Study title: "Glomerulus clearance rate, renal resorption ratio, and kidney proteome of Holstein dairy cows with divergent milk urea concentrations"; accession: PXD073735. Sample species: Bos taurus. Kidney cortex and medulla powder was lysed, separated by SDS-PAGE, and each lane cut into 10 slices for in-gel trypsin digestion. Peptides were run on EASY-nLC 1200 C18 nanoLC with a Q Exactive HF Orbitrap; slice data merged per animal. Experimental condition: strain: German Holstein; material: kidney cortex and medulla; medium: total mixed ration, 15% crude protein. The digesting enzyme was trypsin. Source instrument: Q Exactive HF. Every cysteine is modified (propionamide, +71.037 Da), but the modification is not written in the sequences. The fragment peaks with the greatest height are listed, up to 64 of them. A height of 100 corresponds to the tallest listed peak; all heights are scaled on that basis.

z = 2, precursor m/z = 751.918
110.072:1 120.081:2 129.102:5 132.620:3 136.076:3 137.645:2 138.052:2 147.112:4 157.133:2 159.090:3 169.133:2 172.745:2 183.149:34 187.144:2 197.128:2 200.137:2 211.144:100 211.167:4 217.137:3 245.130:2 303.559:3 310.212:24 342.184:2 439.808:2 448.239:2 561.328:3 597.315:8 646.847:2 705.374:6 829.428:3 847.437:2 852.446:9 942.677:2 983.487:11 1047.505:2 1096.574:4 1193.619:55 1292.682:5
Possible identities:
1) PLVPLMFGSLTAEK (firm)
PTMs: none
Cleavages seen: 9 of 13
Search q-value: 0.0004
Protein: Acyl-protein thioesterase 1 (LYPLA1, Q3MHR0)
Location: 175-188
Taxon: Bos taurus
Order not shown by the fragments: P1-L2, G8-S9, T11-E13
Explained peaks: 120.081 -> immonium F; 129.102 -> y1-H2O; 147.112 -> y1; 169.133 -> int(VP-CO); 183.149 -> a2; 197.128 -> int(VP); 211.144 -> b2; 217.137 -> int(LM-CO); 245.130 -> int(LM); 310.212 -> b3; 342.184 -> int(PLM); 448.239 -> y4; 561.328 -> y5; 597.315 -> y11(2+); 646.847 -> y12(2+); 705.374 -> y7; 852.446 -> y8; 983.487 -> y9; 1096.574 -> y10; 1193.619 -> y11; 1292.682 -> y12